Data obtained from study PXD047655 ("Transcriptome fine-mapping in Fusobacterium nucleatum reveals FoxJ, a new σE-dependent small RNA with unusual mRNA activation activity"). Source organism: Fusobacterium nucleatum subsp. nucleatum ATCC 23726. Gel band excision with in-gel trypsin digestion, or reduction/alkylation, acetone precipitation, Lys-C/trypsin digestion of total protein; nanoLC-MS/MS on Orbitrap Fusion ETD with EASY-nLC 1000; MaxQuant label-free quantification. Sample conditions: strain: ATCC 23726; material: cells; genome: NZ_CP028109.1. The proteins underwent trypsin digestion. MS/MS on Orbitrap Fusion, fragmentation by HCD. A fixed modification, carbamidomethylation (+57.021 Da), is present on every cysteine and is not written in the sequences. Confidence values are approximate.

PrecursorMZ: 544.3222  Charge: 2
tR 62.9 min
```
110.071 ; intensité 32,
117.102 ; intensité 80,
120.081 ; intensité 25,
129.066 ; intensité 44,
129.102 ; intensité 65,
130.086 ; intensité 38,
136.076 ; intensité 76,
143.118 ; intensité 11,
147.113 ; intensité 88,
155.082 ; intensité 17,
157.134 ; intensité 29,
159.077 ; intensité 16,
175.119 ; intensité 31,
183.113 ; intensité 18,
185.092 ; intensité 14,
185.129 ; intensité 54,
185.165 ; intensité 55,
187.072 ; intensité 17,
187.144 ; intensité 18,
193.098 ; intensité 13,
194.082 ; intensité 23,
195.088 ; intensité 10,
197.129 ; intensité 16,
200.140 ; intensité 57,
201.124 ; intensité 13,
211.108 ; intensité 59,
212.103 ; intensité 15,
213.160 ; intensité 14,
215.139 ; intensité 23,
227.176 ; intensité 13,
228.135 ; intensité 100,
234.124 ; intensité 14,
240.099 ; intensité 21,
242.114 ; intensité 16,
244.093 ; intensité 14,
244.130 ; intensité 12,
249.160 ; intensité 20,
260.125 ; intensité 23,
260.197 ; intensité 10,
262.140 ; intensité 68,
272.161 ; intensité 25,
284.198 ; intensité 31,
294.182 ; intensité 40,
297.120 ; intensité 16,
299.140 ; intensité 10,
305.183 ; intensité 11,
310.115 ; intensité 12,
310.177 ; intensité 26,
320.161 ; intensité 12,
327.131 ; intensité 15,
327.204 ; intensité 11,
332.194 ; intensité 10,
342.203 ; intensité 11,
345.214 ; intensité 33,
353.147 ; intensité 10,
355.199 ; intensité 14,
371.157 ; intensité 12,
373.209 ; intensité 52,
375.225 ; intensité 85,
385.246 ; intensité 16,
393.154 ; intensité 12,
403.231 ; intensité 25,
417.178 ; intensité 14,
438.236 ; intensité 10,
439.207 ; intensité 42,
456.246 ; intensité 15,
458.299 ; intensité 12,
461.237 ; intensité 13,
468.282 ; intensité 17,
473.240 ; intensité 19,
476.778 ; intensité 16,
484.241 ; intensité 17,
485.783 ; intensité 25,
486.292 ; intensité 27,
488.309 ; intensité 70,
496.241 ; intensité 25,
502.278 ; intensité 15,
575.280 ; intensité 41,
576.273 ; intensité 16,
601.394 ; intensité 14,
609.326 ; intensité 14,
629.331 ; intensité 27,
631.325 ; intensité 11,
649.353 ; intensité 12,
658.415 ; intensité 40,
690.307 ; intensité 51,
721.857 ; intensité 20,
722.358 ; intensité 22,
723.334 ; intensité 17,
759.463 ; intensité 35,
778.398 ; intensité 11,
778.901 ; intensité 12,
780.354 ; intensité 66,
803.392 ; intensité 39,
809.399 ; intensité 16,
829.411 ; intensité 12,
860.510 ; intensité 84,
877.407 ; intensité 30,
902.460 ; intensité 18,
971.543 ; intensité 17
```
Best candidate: VQTTGIILDK
Match confidence: near certain, 99%
PTMs: none
Calculated mass: 1086.6285 Da
Error: +1.3 ppm
Intensity explained: 38%
Organism: Fusobacterium nucleatum
Peaks accounted for:
147.11 → y1+
262.14 → y2+
375.23 → y3+
488.31 → y4+
601.39 → y5+
658.42 → y6+
759.46 → y7+
860.51 → y8+
228.14 → b2+
129.10 → y1-H2O+
130.09 → y1-NH3+
244.13 → y2-H2O+
971.54 → y9-NH3+
485.78 → y9-H2O++
211.11 → b2-NH3+
200.14 → a2+
242.11 → internal TTG-H2O
260.13 → internal TTG
272.16 → internal TGI
284.20 → internal GII
342.20 → internal ILD
373.21 → internal TTGI
385.25 → internal TGII